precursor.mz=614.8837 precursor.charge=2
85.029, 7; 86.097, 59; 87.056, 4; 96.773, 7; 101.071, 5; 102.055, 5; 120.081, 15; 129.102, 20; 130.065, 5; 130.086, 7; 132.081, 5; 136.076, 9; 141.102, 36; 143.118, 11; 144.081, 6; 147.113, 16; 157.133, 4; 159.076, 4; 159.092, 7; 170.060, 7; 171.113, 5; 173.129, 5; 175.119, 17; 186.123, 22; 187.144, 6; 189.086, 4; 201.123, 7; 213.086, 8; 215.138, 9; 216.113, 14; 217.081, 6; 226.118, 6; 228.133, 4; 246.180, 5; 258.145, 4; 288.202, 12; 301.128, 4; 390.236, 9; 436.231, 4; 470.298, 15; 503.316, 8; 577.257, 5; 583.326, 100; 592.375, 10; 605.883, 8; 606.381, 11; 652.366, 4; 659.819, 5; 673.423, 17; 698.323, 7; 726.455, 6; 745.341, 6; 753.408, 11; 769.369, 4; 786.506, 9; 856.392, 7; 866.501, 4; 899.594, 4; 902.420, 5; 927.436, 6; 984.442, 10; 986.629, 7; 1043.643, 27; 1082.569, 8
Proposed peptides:
- [Carbamidomethyl]-KGSLLGIIGSVK (low)
- K[Carbamidomethyl]GSLLGIIGSVK (low)
The doubt is over which residue is modified.
Observed mass: 1227.753 Da
Annotated peaks, assuming the first:
85.029, 7 = ?; 86.097, 59 = imm(L/I); 87.056, 4 = ?; 96.773, 7 = ?; 101.071, 5 = ?; 102.055, 5 = ?; 120.081, 15 = ?; 129.102, 20 = y1-H2O+; 130.065, 5 = ?; 130.086, 7 = y1-NH3+; 132.081, 5 = ?; 136.076, 9 = ?; 141.102, 36 = ?; 143.118, 11 = ?; 144.081, 6 = ?; 147.113, 16 = y1+; 157.133, 4 = ?; 159.076, 4 = ?; 159.092, 7 = ?; 170.060, 7 = ?; 171.113, 5 = ?; 173.129, 5 = ?; 175.119, 17 = ?; 186.123, 22 = b1+; 187.144, 6 = ?; 189.086, 4 = ?; 201.123, 7 = ?; 213.086, 8 = ?; 215.138, 9 = ?; 216.113, 14 = ?; 217.081, 6 = ?; 226.118, 6 = b2-NH3+; 228.133, 4 = ?; 246.180, 5 = y2+; 258.145, 4 = int GSL; 288.202, 12 = ?; 301.128, 4 = ?; 390.236, 9 = y4+; 436.231, 4 = ?; 470.298, 15 = ?; 503.316, 8 = y5+; 577.257, 5 = ?; 583.326, 100 = ?; 592.375, 10 = ?; 605.883, 8 = prec-H2O++; 606.381, 11 = prec-H2O++ isotope; 652.366, 4 = ?; 659.819, 5 = ?; 673.423, 17 = y7+; 698.323, 7 = ?; 726.455, 6 = b7+; 745.341, 6 = ?; 753.408, 11 = ?; 769.369, 4 = ?; 786.506, 9 = y8+; 856.392, 7 = ?; 866.501, 4 = ?; 899.594, 4 = y9+; 902.420, 5 = ?; 927.436, 6 = ?; 984.442, 10 = ?; 986.629, 7 = y10+; 1043.643, 27 = y11+; 1082.569, 8 = ?

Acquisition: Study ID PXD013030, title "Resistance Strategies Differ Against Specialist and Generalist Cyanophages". Conditions of this sample: organism: Synechococcus; treatment: cyanophage infection. Digest: trypsin. MS2 spectra: HCD, acquired on Q Exactive.